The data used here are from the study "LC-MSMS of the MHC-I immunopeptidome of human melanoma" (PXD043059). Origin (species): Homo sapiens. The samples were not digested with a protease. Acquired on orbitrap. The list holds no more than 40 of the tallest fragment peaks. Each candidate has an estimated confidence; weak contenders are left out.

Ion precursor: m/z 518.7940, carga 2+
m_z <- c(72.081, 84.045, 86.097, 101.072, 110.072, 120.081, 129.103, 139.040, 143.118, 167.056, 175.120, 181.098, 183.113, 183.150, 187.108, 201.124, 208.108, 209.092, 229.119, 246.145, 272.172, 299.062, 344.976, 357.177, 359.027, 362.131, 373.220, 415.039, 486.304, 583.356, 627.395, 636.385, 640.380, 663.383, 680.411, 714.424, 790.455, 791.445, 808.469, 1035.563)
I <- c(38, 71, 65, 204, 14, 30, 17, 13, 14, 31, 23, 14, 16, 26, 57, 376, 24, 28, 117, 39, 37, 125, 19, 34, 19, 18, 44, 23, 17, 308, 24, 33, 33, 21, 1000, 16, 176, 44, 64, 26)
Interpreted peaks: 175.120 (y1); 272.172 (y2); 373.220 (y3); 486.304 (y4); 583.356 (y5); 680.411 (y6); 808.469 (y7); 229.119 (b2); 357.177 (b3); 663.383 (y6-NH3); 790.455 (y7-H2O); 791.445 (y7-NH3); 201.124 (a2); 84.045 (immonium Q-NH3); 86.097 (immonium L/I); 101.072 (immonium Q)
Leading candidate: DIQPPITPR, probability 99%
Modifications: none
Chemical formula: C46H77N13O14
Calculated mass: 1035.5713 Da
Error: +2.1 ppm
Precursor neutral mass: 1035.573 Da
Residues whose order the peaks leave open: D1-I2